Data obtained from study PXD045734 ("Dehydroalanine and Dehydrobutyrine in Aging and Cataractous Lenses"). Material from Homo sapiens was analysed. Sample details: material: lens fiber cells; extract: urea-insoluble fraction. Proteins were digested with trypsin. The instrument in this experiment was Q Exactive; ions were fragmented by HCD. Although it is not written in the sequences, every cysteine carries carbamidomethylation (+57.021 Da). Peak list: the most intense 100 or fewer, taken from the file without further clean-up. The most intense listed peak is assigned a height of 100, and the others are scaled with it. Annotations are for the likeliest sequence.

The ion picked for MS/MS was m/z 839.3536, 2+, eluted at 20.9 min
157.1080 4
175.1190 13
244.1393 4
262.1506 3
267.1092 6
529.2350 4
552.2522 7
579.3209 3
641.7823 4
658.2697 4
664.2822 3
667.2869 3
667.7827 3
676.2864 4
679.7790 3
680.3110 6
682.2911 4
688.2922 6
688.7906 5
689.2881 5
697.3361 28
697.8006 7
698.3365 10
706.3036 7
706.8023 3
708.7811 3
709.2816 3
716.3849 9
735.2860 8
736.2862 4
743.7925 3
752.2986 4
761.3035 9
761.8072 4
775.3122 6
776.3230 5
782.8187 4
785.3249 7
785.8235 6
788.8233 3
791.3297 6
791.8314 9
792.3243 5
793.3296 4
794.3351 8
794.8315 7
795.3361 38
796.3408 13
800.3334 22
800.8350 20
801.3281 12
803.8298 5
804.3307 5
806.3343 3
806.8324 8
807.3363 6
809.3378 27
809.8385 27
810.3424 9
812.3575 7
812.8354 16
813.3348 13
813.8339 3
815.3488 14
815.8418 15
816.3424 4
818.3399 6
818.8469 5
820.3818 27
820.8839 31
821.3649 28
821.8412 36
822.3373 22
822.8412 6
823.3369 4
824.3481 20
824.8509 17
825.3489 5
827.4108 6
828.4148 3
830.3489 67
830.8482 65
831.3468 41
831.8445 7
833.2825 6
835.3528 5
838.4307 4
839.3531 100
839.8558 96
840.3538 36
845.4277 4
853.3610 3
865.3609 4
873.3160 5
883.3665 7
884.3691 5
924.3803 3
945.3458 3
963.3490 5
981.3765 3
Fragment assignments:
ion	m/z
y1 +R	175.1190
y2 +S	262.1506
y5 +GFI	579.3209
y6 +H	716.3849
y7 +E[+37.9469]	883.3665
y10 2+ +RQD	641.7823
y11 2+ +E	706.3036
b2 +HE	267.1092
b4 +ER	552.2522
b5 +Q	680.3110
b6 +D	795.3361
b11 2+	708.7811
b12 2+ +S	752.2986
y1-H2O	157.1080
y2-H2O	244.1393
y7-H2O	865.3609
y8-NH3	981.3765
b12-NH3 2+	743.7925
precursor-H2O 2+	830.3489
precursor 2+	839.3531
int(ERQD)	529.2350
y11 2+ M+1	706.8023
b11 2+ M+1	709.2816
b6 M+1	796.3408
precursor-H2O 2+ M+1	830.8482
precursor-H2O 2+ M+2	831.3468
precursor-H2O 2+ M+3	831.8445
precursor 2+ M+1	839.8558
precursor 2+ M+2	840.3538
y7 M+1	884.3691
Candidates: {"HEERQDEHGFISR with a calcium ion in place of two protons (+37.947 Da); the site is not settled": "fairly confident, 90%"}
Protein match: Alpha-crystallin B chain (CRYAB, P02511)
Protein positions: 104-116
Organism: Homo sapiens